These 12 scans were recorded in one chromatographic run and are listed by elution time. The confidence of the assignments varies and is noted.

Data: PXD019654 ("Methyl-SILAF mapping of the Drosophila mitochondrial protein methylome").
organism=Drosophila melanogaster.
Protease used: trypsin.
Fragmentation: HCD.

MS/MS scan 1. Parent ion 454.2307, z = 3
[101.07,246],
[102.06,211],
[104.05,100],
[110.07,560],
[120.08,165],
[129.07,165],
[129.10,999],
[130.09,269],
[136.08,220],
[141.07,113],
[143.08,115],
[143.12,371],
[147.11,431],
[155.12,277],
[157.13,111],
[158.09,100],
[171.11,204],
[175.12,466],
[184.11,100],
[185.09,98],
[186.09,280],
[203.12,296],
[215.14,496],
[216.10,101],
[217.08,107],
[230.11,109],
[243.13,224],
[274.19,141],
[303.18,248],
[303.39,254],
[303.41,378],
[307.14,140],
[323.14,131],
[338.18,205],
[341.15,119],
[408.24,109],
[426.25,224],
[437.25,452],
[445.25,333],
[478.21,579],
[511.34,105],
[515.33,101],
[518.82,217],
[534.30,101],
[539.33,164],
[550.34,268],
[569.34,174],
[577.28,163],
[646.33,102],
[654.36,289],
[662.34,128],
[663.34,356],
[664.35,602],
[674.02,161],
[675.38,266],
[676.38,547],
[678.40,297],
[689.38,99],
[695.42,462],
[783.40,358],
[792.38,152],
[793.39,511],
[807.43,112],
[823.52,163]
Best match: RPATLDEVGNC(+57.02)K picked at isotope +1 - firm, 99%
Mods: carbamidomethylation on C11
Molecular formula: C55H94N18O20S
Calculated mass: 1358.6612 Da
Intensity explained: 25%
From protein: Carboxylic ester hydrolase (alpha-Est10, A0A0B4K6L1)
Peak identities: 129.10 -> y1-H2O+ | 478.21 -> y4+ | 147.11 -> y1+ | 783.40 -> b7+ | 654.36 -> b6+ | 130.09 -> y1-NH3+ | 426.25 -> b4+ | 102.06 -> immonium E | 539.33 -> b5+ | 577.28 -> y5+ | 307.14 -> y2+ | 408.24 -> b4-H2O+ | 511.34 -> a5+

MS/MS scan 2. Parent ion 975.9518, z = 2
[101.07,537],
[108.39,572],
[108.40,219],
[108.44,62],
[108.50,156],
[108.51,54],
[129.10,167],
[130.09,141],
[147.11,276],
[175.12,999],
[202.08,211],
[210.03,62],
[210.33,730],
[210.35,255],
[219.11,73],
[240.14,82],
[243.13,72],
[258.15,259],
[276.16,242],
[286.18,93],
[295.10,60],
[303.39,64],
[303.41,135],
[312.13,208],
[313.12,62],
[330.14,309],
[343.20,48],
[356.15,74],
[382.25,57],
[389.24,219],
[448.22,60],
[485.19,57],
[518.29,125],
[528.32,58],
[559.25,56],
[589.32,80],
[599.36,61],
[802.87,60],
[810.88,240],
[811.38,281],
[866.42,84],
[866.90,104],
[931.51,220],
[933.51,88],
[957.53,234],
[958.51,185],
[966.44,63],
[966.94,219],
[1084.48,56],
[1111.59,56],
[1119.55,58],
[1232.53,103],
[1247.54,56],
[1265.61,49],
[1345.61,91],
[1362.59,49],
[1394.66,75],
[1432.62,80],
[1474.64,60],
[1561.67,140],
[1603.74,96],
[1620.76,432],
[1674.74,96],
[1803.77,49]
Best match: NSQPEEENRYNAELEK picked at isotope +1 - firm, 99%
Mods: none
Molecular formula: C80H124N24O33
Calculated mass: 1948.8763 Da
Intensity explained: 49%
From protein: Serine/threonine-protein phosphatase Pgam5, mitochondrial (Pgam5, O46084)
Peak identities: 101.07 -> immonium Q | 1620.76 -> y13+ | 330.14 -> b3+ | 811.38 -> y13++ iso1 | 147.11 -> y1+ | 258.15 -> y2-H2O+ | 276.16 -> y2+ | 810.88 -> y13++ | 966.94 -> precursor-NH3++ | 389.24 -> y3+ | 202.08 -> b2+ | 312.13 -> b3-H2O+ | 129.10 -> y1-H2O+ | 130.09 -> y1-NH3+ | 1561.67 -> b13+ | 518.29 -> y4+ | 1674.74 -> b14+ | 1603.74 -> y13-NH3+ | 866.42 -> y7+ | 589.32 -> y5+ | 1432.62 -> b12+ | 1394.66 -> y11+ | 356.15 -> int(PEE) | 966.44 -> precursor-H2O++ | 313.12 -> b3-NH3+ | 1119.55 -> y9-NH3+ | 485.19 -> int(PEEE) | 1247.54 -> b10+ | 1084.48 -> b9+ | 1803.77 -> b15+ | 1265.61 -> y10+

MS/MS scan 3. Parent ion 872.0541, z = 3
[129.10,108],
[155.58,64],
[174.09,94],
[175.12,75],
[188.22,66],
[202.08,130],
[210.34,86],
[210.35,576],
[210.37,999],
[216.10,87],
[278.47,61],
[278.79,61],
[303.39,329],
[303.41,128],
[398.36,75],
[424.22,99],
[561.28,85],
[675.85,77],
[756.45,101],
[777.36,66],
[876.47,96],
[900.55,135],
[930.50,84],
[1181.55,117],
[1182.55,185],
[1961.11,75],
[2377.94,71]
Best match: NSAGM(+15.99)DEHGKPYQYEITDHGYGK picked at isotope +1 - tentative, 60%
Peak identities: 1182.55 -> y10+ | 202.08 -> b2+ | 129.10 -> y1-H2O+ | 424.22 -> y4+ | 174.09 -> a2+ | 561.28 -> y5+ | 777.36 -> y7+

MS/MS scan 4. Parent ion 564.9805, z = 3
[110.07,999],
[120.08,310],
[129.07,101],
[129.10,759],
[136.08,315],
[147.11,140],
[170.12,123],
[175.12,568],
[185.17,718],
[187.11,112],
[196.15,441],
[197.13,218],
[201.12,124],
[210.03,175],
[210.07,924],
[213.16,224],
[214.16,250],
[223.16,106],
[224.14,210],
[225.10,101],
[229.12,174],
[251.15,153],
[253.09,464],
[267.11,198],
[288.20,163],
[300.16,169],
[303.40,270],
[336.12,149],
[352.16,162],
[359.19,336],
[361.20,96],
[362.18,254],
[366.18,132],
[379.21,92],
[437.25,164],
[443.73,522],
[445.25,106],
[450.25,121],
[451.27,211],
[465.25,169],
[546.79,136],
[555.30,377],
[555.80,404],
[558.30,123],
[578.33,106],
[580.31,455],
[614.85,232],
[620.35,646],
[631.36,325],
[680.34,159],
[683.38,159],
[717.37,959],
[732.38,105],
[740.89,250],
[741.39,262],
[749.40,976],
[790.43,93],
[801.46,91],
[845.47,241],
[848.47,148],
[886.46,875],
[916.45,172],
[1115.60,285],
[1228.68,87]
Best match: LVDHIGNVKHELYR - fair, 75%
Peak identities: 110.07 -> immonium H | 749.40 -> b7+ | 717.37 -> y5+ | 185.17 -> a2+ | 175.12 -> y1+ | 253.09 -> int(DH) | 580.31 -> y4+ | 359.19 -> y5++ | 136.08 -> immonium Y | 1115.60 -> y9+ | 741.39 -> y12++ iso1 | 740.89 -> y12++ | 845.47 -> y6+ | 614.85 -> y10++ | 213.16 -> b2+ | 451.27 -> y3+ | 267.11 -> int(HE) | 465.25 -> b4+ | 437.25 -> a4+ | 352.16 -> int(VDH) | 683.38 -> y11++ | 251.15 -> int(HI) | 848.47 -> b8+ | 366.18 -> int(DHI) | 558.30 -> y9++ | 223.16 -> int(HI-CO) | 578.33 -> b5+ | 225.10 -> int(DH-CO) | 790.43 -> y13++ | 1228.68 -> y10+

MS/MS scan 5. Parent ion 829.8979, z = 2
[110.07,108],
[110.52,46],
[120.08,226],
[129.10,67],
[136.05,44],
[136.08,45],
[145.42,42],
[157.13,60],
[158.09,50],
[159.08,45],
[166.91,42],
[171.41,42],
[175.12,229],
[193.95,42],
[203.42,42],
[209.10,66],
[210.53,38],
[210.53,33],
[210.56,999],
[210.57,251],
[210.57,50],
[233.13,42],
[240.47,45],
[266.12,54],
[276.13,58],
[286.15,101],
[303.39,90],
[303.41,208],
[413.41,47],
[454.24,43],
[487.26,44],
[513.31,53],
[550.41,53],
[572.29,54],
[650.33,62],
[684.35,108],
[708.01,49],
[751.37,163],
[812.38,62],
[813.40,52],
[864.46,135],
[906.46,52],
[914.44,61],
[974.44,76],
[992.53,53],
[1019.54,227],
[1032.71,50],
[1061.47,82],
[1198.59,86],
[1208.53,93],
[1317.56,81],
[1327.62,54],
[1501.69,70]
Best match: ALREC(+57.02)NTESFFQR picked at isotope +1 - firm, 99%
Mods: carbamidomethylation on C5
Molecular formula: C70H108N22O23S
Calculated mass: 1656.7678 Da
Intensity explained: 22%
From protein: OCIA domain-containing protein 1 (asrij, Q9W1X9)
Peak identities: 175.12 -> y1+ | 120.08 -> immonium F | 684.35 -> y5+ | 286.15 -> y2-NH3+ | 1061.47 -> b9+ | 1317.56 -> y10+ | 974.44 -> b8+ | 914.44 -> y7+ | 157.13 -> a2+ | 813.40 -> y6+ | 158.09 -> y1-NH3+

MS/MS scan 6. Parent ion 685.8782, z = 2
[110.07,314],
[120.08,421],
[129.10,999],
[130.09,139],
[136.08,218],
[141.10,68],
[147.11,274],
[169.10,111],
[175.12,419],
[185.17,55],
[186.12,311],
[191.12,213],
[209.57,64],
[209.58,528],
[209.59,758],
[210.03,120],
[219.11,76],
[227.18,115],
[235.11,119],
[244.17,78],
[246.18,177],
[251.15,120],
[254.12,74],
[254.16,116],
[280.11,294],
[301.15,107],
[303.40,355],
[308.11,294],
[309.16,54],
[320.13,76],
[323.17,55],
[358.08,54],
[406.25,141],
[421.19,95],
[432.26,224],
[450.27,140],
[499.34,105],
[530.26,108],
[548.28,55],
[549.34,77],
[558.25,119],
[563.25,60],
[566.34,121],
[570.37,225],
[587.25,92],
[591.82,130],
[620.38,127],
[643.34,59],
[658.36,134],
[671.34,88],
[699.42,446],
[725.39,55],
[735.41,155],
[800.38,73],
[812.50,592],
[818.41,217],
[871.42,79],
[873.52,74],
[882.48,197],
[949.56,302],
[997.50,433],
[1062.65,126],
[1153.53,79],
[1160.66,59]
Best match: C(+57.02)FLHLEAPVKR picked at isotope +1 - firm, 99%
Mods: carbamidomethylation on C1
Molecular formula: C62H100N18O15S
Calculated mass: 1368.7336 Da
Intensity explained: 34%
Peak identities: 812.50 -> y7+ | 699.42 -> y6+ | 120.08 -> immonium F | 175.12 -> y1+ | 110.07 -> immonium H | 949.56 -> y8+ | 308.11 -> b2+ | 280.11 -> a2+ | 570.37 -> y5+ | 1062.65 -> y9+ | 558.25 -> b4+ | 530.26 -> a4+ | 499.34 -> y4+ | 421.19 -> b3+ | 671.34 -> b5+ | 871.42 -> b7+ | 800.38 -> b6+ | 643.34 -> a5+

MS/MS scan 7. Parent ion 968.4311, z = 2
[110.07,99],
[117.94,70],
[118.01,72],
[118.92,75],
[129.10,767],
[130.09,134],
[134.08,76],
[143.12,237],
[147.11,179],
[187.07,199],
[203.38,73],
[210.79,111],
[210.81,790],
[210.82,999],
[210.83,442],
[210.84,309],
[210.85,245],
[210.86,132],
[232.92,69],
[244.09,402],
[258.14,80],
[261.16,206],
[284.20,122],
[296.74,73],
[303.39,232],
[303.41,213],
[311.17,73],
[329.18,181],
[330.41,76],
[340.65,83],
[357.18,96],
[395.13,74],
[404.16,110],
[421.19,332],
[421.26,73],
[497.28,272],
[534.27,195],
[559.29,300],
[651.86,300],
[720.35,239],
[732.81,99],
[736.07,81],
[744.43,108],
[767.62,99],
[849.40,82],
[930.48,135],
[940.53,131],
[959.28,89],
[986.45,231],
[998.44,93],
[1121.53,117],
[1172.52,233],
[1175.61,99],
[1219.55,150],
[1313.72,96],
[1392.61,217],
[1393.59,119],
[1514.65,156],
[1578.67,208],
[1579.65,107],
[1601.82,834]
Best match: GEGIDAGYGEHEWIC(+57.02)NK picked at isotope +1 - firm, 99%
Mods: carbamidomethylation on C15
Molecular formula: C83H119N23O29S
Calculated mass: 1933.8265 Da
Intensity explained: 35%
Peak identities: 129.10 -> y1-H2O+ | 244.09 -> b3+ | 421.19 -> y3+ | 720.35 -> y5+ | 1172.52 -> y9+ | 986.45 -> y7+ | 1392.61 -> y11+ | 1578.67 -> y13+ | 261.16 -> y2+ | 187.07 -> b2+ | 534.27 -> y4+ | 329.18 -> a4+ | 147.11 -> y1+ | 1514.65 -> b14+ | 130.09 -> y1-NH3+ | 404.16 -> y3-NH3+ | 110.07 -> immonium H | 357.18 -> b4+ | 849.40 -> y6+

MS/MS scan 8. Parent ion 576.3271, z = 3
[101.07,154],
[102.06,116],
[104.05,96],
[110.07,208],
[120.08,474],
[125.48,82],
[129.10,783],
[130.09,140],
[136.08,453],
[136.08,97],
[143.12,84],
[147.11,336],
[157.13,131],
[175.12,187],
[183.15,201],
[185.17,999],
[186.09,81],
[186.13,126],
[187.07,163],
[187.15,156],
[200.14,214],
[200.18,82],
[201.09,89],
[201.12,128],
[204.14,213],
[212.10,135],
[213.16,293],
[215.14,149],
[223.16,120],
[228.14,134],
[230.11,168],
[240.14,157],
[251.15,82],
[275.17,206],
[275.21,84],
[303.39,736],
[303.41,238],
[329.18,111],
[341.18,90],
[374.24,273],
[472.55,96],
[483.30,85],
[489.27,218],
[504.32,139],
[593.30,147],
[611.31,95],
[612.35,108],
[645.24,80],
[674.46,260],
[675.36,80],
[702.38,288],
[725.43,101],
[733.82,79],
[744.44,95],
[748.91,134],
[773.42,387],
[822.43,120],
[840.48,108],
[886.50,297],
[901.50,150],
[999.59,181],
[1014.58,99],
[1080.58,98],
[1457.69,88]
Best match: VIQ(+0.98)EEKLLANVDVAGK - tentative, 50% / VIQEEKLLANVDVAGK picked at isotope +1 - tentative, 40%
From protein: (S)-3-amino-2-methylpropionate transaminase (Gabat, Q8MYV0)
Peak identities under the best match: 185.17 -> a2+ | 129.10 -> y1-H2O+ | 773.42 -> y8+ | 147.11 -> y1+ | 886.50 -> y9+ | 213.16 -> b2+ | 702.38 -> y7+ | 374.24 -> y4+ | 489.27 -> y5+ | 204.14 -> y2+ | 275.17 -> y3+ | 999.59 -> y10+ | 130.09 -> y1-NH3+ | 748.91 -> y14-H2O++ | 228.14 -> int(VAG) | 186.13 -> y2-H2O+ | 102.06 -> immonium E

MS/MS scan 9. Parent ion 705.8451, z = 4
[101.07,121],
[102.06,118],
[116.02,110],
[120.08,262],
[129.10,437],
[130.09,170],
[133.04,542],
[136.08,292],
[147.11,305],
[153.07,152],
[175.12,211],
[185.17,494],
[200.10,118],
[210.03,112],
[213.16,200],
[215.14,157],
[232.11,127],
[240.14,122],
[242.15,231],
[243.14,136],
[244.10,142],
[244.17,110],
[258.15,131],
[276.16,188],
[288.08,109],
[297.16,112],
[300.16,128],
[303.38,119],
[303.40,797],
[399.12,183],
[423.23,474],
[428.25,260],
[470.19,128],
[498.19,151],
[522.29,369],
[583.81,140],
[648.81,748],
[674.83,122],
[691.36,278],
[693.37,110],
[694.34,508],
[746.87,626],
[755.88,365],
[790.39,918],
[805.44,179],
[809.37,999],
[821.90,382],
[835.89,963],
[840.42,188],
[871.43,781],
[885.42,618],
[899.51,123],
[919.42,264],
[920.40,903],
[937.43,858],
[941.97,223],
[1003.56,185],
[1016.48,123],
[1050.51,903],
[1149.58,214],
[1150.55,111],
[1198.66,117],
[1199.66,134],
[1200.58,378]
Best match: VDRWERPEGGGGITC(+57.02)VLQDGDVFEK picked at isotope +1 - good, 90%
Mods: carbamidomethylation on C15
Molecular formula: C121H187N35O41S
Calculated mass: 2818.3344 Da
Intensity explained: 62%
From protein: Oxygen-dependent coproporphyrinogen-III oxidase (Coprox, Q9V3D2)
Peak identities: 809.37 -> y7+ | 835.89 -> b15++ | 920.40 -> y8-NH3+ | 1050.51 -> y9+ | 937.43 -> y8+ | 648.81 -> b12++ | 746.87 -> b14-H2O++ | 885.42 -> b16++ | 133.04 -> immonium C(cam) | 694.34 -> y6+ | 185.17 -> int(VL-CO) | 423.23 -> y3+ | 129.10 -> y1-H2O+ | 522.29 -> y4+ | 755.88 -> b14++ | 147.11 -> y1+ | 919.42 -> y8-H2O+ | 120.08 -> immonium F | 242.15 -> int(LQ) | 941.97 -> b17++ | 1149.58 -> y10+ | 213.16 -> int(VL) | 276.16 -> y2+ | 130.09 -> y1-NH3+ | 215.14 -> int(IT) | 244.10 -> int(QD) | 258.15 -> y2-H2O+ | 101.07 -> immonium Q | 102.06 -> immonium E | 288.08 -> int(DGD)

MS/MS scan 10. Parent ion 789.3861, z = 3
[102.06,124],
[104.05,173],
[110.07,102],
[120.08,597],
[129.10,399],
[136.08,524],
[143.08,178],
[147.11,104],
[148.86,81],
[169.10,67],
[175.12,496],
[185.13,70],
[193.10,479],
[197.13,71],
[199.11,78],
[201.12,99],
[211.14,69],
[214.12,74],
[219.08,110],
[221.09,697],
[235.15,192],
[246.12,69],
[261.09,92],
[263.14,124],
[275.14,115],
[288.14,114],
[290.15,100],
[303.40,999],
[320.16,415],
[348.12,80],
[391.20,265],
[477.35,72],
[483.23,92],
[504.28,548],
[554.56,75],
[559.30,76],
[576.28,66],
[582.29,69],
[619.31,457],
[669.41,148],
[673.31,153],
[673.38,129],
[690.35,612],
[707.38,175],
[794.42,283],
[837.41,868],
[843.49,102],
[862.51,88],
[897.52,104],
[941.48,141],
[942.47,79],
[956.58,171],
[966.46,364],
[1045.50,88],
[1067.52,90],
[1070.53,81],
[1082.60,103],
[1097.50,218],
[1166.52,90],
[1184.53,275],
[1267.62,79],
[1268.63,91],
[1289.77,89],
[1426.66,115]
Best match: GYVYVNNKELSMEFADITDR picked at isotope +2 - firm, 99%
Mods: none
Molecular formula: C104H158N26O35S
Calculated mass: 2363.1104 Da
Intensity explained: 63%
From protein: NADH dehydrogenase (ubiquinone) 23 kDa subunit (ND-23, Q9VF27)
Peak identities: 837.41 -> y7+ | 221.09 -> b2+ | 690.35 -> y6+ | 120.08 -> immonium F | 504.28 -> y4+ | 136.08 -> immonium Y | 175.12 -> y1+ | 193.10 -> a2+ | 619.31 -> y5+ | 320.16 -> b3+ | 966.46 -> y8+ | 1184.53 -> y10+ | 391.20 -> y3+ | 1097.50 -> y9+ | 235.15 -> int(YV-CO) | 104.05 -> immonium M | 102.06 -> immonium E | 263.14 -> int(YV) | 1426.66 -> y12+ | 219.08 -> int(SM) | 290.15 -> y2+ | 201.12 -> int(LS) | 261.09 -> int(ME) | 483.23 -> b4+ | 1067.52 -> b9+ | 1166.52 -> y10-H2O+ | 348.12 -> int(SME) | 214.12 -> int(VN) | 582.29 -> b5+

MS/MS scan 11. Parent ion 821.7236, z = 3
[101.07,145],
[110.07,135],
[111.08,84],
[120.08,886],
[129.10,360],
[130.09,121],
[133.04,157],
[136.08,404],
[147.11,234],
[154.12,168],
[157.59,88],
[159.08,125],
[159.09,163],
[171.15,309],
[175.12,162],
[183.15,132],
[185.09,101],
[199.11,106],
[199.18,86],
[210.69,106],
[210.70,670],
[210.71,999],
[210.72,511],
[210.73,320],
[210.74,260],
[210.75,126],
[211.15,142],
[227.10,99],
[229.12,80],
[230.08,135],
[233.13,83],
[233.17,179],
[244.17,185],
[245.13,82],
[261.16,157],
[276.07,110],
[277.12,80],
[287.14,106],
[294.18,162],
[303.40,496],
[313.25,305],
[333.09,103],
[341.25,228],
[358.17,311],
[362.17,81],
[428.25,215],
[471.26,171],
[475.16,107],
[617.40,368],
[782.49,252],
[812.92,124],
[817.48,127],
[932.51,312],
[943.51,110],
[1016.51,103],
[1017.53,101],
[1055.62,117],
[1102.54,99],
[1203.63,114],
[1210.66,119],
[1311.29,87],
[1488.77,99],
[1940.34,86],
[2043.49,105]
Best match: SAQAIC(+57.02)TFGYC(+57.02)DGVDAEPLIFK picked at isotope +1 - good, 90%
Mods: carbamidomethylation on C6 and carbamidomethylation on C11
Molecular formula: C109H164N26O35S2
Calculated mass: 2461.1294 Da
Intensity explained: 33%
From protein: Inosine triphosphate pyrophosphatase (CG8891, Q9VMW7)
Peak identities: 120.08 -> immonium F | 136.08 -> immonium Y | 617.40 -> y5+ | 129.10 -> y1-H2O+ | 932.51 -> y8+ | 358.17 -> b4+ | 147.11 -> y1+ | 471.26 -> b5+ | 294.18 -> y2+ | 133.04 -> immonium C(cam) | 101.07 -> immonium Q | 817.48 -> y7+ | 159.08 -> b2+ | 130.09 -> y1-NH3+ | 1203.63 -> y11+ | 287.14 -> b3+ | 333.09 -> int(C(+57.02)DG)

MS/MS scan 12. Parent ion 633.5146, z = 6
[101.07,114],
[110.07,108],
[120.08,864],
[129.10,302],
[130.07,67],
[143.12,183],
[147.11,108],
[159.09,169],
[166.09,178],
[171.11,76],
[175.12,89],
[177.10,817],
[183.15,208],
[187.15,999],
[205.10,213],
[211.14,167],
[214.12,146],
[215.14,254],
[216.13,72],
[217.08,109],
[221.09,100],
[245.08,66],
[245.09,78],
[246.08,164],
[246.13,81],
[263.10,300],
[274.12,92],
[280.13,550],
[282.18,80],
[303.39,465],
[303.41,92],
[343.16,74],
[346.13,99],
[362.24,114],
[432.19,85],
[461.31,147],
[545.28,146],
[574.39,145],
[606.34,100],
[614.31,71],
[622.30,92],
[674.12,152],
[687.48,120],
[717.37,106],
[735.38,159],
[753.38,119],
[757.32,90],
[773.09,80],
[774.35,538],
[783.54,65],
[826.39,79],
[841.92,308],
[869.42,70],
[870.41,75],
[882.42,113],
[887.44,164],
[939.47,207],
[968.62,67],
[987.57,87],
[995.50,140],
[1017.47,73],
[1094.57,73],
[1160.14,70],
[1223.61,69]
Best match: GFEAGQHVIPLASGLGTWTTHAVYKEDQLLIVSKK picked at isotope +2 - good, 85%
Mods: none
Molecular formula: C174H273N45O50
Calculated mass: 3793.0203 Da
Intensity explained: 33%
Peak identities: 120.08 -> immonium F | 177.10 -> a2+ | 129.10 -> y1-H2O+ | 205.10 -> b2+ | 939.47 -> b9+ | 159.09 -> immonium W | 461.31 -> y4+ | 574.39 -> y5+ | 687.48 -> y6+ | 101.07 -> immonium Q | 362.24 -> y3+ | 147.11 -> y1+ | 110.07 -> immonium H | 773.09 -> y20+++ | 282.18 -> int(PLA) | 826.39 -> b8+ | 783.54 -> y7-NH3+